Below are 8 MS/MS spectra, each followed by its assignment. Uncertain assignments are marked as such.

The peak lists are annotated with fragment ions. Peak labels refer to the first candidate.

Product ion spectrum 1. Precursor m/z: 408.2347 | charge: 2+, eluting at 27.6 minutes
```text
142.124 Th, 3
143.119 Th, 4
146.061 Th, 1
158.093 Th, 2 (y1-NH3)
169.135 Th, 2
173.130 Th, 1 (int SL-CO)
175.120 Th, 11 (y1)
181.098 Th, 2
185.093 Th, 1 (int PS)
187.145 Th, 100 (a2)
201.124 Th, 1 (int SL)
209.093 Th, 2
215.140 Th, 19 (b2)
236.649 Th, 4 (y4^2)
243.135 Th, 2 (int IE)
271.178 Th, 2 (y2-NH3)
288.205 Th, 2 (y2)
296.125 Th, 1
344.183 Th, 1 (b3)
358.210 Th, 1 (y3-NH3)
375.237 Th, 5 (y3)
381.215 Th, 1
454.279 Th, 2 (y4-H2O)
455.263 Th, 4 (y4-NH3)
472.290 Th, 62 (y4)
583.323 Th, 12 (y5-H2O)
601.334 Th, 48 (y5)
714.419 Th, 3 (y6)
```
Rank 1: TIEPSLR - 0.50; or TLEPSLR - 0.50

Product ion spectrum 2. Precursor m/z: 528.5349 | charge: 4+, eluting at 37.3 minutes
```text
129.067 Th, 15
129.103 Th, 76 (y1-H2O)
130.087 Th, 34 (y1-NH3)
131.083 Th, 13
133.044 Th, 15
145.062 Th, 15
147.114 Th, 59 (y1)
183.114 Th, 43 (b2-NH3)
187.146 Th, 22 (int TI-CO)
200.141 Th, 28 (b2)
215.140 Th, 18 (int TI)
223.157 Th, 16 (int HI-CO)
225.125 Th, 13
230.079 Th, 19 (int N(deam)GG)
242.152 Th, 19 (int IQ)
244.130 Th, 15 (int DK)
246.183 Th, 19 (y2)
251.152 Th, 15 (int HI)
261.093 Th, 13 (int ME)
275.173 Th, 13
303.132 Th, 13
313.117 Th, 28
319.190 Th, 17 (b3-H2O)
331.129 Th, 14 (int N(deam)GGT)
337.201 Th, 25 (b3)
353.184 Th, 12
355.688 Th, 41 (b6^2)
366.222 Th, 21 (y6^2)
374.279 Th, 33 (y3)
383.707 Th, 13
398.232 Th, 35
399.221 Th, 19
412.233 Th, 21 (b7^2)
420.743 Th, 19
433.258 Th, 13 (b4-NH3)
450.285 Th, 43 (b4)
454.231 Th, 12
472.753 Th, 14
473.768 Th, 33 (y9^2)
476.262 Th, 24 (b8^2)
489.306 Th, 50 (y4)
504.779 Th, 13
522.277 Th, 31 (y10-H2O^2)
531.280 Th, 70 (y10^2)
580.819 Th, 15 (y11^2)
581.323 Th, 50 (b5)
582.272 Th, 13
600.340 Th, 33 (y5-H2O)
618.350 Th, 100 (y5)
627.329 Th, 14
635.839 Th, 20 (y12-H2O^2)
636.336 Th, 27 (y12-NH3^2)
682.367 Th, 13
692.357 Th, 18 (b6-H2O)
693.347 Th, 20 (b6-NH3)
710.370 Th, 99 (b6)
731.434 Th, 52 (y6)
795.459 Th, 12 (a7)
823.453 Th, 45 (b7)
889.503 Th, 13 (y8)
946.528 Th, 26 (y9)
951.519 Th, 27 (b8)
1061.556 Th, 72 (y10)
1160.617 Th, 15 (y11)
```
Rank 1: KAHIMEIQVN(deam)GGTIEDKVK - 0.90
Modifications: deamidation on N10
Molecular formula: C91H155N25O30S
Share of listed intensity explained: 83%
Backbone bonds with an ion: 16 of 18
Protein: 60S ribosomal protein L3 (LOC113506956, A0A7E5WYP5)
Position in protein: 177-195
Order taken from the database: K1-A2, G12-T13

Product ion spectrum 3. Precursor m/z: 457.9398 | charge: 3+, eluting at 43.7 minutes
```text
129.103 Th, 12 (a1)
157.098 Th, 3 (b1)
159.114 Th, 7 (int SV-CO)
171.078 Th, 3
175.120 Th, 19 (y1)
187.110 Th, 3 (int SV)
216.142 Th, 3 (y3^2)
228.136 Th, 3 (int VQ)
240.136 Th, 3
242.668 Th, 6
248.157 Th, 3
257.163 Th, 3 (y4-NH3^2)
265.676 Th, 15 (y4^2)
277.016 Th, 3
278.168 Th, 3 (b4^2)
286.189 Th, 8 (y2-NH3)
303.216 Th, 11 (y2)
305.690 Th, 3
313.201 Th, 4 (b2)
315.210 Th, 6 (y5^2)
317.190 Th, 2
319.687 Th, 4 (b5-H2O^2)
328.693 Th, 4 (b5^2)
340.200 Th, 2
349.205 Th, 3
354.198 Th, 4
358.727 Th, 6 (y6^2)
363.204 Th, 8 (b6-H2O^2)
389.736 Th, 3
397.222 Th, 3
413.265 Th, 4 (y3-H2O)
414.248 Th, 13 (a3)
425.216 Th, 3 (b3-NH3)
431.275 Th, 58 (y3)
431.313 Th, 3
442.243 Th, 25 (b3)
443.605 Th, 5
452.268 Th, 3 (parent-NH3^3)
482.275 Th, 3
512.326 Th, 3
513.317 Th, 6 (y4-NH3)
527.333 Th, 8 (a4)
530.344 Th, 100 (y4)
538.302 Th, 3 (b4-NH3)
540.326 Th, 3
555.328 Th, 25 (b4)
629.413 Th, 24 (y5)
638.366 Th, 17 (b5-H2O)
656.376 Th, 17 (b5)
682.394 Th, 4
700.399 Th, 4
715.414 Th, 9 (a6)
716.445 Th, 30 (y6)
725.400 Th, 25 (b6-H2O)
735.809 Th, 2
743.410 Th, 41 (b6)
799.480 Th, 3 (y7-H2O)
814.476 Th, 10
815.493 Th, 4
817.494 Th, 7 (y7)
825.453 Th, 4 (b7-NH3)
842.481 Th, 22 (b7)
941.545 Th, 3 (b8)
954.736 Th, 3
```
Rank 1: (carb)-IRELTSVVQKR - 0.90
Modifications: carbamylation on the N-terminus
Molecular formula: C58H106N20O18
Share of listed intensity explained: 87%
Backbone bonds with an ion: 10 of 10
Order taken from the database: none

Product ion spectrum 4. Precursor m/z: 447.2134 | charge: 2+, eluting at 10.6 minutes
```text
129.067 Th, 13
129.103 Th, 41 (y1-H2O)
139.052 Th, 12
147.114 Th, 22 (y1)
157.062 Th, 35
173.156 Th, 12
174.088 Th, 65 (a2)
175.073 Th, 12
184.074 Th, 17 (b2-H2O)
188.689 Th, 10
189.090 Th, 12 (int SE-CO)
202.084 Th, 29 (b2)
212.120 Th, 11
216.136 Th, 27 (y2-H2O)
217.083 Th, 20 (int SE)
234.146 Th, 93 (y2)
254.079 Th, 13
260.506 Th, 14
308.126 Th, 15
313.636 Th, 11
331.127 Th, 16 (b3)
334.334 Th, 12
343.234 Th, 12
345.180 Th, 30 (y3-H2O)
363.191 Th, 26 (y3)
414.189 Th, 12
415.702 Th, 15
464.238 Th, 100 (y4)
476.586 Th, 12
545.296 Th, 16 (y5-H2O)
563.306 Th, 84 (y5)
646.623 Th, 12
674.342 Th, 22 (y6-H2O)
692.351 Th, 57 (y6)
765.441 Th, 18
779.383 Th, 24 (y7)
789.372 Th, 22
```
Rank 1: NSEVTESK - 0.99
Modifications: none
Molecular formula: C35H60N10O17
Share of listed intensity explained: 72%
Backbone bonds with an ion: 7 of 7
Protein: Kinesin-like protein KIF20B isoform X1 (LOC113499871, A0A7E5W7P1)
Position in protein: 729-736
Order taken from the database: none

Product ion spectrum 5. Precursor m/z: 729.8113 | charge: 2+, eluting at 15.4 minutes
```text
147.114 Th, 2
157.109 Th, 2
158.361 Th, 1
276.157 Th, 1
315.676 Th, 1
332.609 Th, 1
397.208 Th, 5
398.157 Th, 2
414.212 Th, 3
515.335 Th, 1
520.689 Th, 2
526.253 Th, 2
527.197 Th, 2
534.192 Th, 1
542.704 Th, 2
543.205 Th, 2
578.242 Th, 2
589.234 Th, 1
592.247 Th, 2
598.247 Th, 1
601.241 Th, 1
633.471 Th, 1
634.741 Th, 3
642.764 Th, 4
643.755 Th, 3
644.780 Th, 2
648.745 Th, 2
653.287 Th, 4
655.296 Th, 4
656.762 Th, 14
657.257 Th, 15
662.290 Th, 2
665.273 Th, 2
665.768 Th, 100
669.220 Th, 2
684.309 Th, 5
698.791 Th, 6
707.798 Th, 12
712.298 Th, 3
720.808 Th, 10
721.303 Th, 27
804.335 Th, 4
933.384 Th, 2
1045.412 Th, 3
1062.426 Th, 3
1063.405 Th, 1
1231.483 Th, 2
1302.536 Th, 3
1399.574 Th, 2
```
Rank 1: unknown

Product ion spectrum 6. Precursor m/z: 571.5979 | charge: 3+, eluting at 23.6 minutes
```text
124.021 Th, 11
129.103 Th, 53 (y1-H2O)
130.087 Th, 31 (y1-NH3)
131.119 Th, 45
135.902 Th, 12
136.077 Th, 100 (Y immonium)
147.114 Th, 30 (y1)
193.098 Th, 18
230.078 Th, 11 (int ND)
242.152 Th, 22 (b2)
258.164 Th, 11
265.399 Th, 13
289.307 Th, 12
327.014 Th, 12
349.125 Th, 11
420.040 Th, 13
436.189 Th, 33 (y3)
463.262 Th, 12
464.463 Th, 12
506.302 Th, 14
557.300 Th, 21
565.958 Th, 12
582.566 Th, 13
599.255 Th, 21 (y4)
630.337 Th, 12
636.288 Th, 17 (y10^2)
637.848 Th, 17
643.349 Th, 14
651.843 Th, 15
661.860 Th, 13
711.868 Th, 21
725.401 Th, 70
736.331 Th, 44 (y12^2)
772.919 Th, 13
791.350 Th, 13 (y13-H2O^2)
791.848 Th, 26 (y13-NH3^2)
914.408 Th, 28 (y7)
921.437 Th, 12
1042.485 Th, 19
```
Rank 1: LQAENDKN(deam)SLYC(cam)EK - 0.90
Modifications: deamidation on N8 and carbamidomethylation on C12
Molecular formula: C71H113N19O28S
Share of listed intensity explained: 49%
Backbone bonds with an ion: 6 of 13
Protein: Ankyrin repeat domain-containing protein 17 isoform X1 (LOC113496677, A0A7E5VUF2)
Position in protein: 1677-1690
Order taken from the database: L1-Q2, A3-E4, N5-K7, N8-L10, C12-E13

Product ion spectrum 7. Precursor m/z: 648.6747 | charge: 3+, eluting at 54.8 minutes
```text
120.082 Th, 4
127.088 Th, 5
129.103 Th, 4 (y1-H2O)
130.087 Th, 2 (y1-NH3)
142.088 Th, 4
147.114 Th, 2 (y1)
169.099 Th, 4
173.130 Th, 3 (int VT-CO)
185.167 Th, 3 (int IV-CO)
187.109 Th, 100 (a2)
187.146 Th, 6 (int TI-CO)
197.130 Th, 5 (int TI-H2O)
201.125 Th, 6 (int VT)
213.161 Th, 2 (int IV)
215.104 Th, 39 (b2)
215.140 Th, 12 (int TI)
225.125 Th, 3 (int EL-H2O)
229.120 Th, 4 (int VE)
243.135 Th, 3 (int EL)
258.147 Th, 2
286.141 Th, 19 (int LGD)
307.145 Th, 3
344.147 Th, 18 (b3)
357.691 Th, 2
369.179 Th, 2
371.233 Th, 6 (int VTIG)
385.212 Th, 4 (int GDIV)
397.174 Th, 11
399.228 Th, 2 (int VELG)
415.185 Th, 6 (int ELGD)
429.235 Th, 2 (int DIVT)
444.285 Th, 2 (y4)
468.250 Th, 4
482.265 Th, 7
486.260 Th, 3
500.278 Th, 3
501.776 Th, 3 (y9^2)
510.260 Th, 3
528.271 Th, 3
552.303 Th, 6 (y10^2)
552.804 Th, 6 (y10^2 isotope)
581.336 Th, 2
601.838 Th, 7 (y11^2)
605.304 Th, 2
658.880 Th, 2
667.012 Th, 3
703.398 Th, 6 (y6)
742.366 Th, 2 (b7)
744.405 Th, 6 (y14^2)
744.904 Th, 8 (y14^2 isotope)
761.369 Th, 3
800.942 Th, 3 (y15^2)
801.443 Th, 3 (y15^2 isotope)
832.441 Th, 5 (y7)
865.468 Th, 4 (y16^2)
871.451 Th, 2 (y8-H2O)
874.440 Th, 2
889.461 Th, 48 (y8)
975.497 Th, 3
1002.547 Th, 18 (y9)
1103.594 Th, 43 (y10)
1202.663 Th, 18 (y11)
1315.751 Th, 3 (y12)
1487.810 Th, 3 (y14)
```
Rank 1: DVELGDIVTIGECRPLSK - 0.99
Modifications: none
Molecular formula: C83H142N22O29S
Share of listed intensity explained: 85%
Backbone bonds with an ion: 12 of 17
Protein: Small ribosomal subunit protein uS17 (LOC113499276, A0A7E5W4F0)
Position in protein: 117-134
Order taken from the database: D1-V2, G5-D6, C13-R14, P15-S17

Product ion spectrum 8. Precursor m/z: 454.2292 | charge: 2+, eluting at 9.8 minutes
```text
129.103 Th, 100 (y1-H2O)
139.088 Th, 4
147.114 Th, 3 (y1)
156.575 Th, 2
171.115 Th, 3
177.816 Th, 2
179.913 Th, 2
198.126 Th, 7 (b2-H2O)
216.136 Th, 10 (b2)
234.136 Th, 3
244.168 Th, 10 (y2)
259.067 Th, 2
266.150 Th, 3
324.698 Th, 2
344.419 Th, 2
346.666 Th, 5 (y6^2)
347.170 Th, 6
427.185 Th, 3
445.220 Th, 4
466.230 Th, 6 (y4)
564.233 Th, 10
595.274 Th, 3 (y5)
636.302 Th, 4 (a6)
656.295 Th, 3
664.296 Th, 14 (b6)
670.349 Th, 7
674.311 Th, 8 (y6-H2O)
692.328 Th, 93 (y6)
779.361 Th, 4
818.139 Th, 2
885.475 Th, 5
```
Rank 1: SKPEAEPK and a sodium ion in place of a proton (+21.982 Da), position not fixed by the fragments - 0.90
Protein: La-related protein 1-like (LOC113508673, A0A7E5X2W4)
Position in protein: 1269-1276

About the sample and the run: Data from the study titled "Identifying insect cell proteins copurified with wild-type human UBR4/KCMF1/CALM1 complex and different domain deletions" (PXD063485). The material is from Trichoplusia ni. Experimental condition: strain: High Five cells; material: purified recombinant human UBR4/KCMF1/CALM1 complex with copurified insect proteins; extract: HisTrap affinity and size-exclusion purification. Proteins were subjected to digestion with trypsin. Mass spectrometer Orbitrap Exploris 480, fragmentation HCD.